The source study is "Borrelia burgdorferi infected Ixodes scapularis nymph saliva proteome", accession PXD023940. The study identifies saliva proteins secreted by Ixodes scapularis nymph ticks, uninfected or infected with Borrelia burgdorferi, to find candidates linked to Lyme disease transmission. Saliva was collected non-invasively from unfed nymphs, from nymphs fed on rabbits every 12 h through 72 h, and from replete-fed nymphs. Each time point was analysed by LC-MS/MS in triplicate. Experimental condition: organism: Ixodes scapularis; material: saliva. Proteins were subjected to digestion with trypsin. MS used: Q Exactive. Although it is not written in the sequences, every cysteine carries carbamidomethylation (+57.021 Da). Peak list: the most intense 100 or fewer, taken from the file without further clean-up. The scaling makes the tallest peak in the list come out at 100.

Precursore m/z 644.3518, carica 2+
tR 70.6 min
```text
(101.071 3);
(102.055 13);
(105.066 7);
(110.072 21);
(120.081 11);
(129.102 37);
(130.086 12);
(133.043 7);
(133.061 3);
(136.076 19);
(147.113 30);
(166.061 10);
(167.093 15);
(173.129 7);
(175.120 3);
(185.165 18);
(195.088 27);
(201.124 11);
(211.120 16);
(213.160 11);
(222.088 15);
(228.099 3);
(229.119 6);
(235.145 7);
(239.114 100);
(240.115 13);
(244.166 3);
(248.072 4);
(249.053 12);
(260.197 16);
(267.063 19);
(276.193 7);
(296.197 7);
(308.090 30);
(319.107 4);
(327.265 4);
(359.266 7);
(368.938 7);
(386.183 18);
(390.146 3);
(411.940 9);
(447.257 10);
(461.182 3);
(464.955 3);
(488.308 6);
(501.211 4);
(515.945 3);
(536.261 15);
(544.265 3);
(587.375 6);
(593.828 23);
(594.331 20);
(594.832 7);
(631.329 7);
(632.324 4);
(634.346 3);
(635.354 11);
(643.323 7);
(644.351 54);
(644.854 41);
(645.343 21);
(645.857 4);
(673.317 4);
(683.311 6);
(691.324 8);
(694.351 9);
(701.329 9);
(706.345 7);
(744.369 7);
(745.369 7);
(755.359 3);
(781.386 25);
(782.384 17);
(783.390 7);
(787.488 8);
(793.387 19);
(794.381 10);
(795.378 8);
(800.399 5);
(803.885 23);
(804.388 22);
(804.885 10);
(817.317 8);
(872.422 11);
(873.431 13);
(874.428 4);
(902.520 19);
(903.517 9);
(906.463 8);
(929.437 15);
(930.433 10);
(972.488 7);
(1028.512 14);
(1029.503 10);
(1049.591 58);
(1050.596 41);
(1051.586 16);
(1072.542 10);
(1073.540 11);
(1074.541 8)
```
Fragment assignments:
y1 147.11
y2 260.20
y3 359.27
y4 488.31
y5 587.38
y7 787.49
y8 902.52
y9 1049.59
y10^2 593.83
b2 239.11
b3 386.18
b4 501.21
b6 701.33
b7 800.40
b8 929.44
b9 1028.51
y1-18 129.10
y1-17 130.09
b6-18 683.31
a2 211.12
precursor^2 644.35
internal-TV-28 173.13
internal-VL-28 185.17
internal-TV 201.12
internal-VL 213.16
internal-VE 229.12
Imm-E 102.06
Imm-H 110.07
Imm-F 120.08
b2 13C 240.12
y10^2 13C 594.33
y10^2 13C2 594.83
precursor^2 13C 644.85
y8 13C 903.52
b8 13C 930.43
y9 13C 1050.60
Plausible peptides:
1. THFDTVVEVLK (prob. 99%)
Calculated monoisotopic mass: 1286.6871 Da
Explained intensity: 53%
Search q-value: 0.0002
Taxon: Ixodes scapularis
Observed mass: 1286.689 Da
Residues whose order the peaks leave open: T5-V6